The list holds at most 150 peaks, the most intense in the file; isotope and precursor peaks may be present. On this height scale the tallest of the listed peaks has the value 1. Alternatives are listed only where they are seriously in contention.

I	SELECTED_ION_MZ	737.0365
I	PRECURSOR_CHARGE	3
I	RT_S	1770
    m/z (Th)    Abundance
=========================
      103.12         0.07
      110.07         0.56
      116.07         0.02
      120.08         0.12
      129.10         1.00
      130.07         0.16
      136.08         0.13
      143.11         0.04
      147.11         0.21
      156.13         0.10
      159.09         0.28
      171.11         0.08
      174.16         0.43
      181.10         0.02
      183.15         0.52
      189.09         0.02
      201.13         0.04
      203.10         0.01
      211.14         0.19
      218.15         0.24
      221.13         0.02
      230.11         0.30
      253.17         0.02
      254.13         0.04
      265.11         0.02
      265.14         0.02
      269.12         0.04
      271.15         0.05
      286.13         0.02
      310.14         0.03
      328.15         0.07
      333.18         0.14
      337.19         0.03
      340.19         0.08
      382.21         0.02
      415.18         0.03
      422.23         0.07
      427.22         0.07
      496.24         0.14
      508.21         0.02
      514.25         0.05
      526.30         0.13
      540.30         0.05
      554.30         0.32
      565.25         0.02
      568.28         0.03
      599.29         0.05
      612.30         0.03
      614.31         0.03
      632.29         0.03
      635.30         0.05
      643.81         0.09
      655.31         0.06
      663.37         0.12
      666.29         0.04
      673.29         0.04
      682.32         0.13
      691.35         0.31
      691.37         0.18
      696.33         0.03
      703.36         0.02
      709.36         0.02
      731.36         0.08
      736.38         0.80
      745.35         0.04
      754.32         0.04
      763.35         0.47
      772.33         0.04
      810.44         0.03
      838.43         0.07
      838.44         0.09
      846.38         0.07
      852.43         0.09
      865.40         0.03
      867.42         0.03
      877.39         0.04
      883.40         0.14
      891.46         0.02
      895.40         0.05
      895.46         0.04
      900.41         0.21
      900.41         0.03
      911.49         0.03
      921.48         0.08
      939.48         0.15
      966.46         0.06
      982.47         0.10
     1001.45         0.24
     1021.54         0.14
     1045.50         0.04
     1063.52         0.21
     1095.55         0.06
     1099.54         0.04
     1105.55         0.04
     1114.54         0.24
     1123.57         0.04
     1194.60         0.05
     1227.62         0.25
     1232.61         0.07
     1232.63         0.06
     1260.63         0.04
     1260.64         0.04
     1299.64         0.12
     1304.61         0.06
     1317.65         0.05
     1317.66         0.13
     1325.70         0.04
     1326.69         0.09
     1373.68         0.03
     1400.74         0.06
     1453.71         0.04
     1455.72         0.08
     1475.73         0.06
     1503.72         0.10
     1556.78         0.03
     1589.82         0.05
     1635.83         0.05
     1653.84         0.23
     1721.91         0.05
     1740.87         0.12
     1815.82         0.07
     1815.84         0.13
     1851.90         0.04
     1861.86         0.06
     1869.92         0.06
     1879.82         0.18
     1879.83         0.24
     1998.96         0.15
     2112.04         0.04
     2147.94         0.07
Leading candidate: PIEESPTEVILTHPEDSSTK
Confidence: near certain, 99%
Molecular formula: C95H153N23O37; Error: +3.6 ppm; Intensity explained: 41%; Bonds covered: 17 of 19; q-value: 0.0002; Measured neutral mass: 2208.088 Da
Labelled peaks: 147.11 -> y1 +K, 422.23 -> y4 +SST, 269.12 -> y5^2 +D, 666.29 -> y6 +E, 763.35 -> y7 +P, 900.41 -> y8 +H, 1001.45 -> y9 +T, 1114.54 -> y10 +L, 1227.62 -> y11 +I, 614.31 -> y11^2, 1326.69 -> y12 +V, 1455.72 -> y13 +E, 1556.78 -> y14 +T, 1653.84 -> y15 +P, 1740.87 -> y16 +S, 1869.92 -> y17 +E, 1998.96 -> y18 +E, 2112.04 -> y19 +I, 211.14 -> b2 +PI, 340.19 -> b3 +E, 883.40 -> b8, 982.47 -> b9 +V, 1095.55 -> b10 +I, 129.10 -> y1-H2O, 116.07 -> y2-NH3^2, 203.10 -> y4-NH3^2, 745.35 -> y7-H2O, 1635.83 -> y15-H2O, 1851.90 -> y17-H2O, 635.30 -> b6-H2O, 865.40 -> b8-H2O, 183.15 -> a2, 731.36 -> parent-NH3^3, 328.15 -> internal PTE, 415.18 -> internal ESPT, 427.22 -> internal PTEV, 540.30 -> internal PTEVI, 110.07 -> imm H

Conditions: Digestion of the proteins employed trypsin.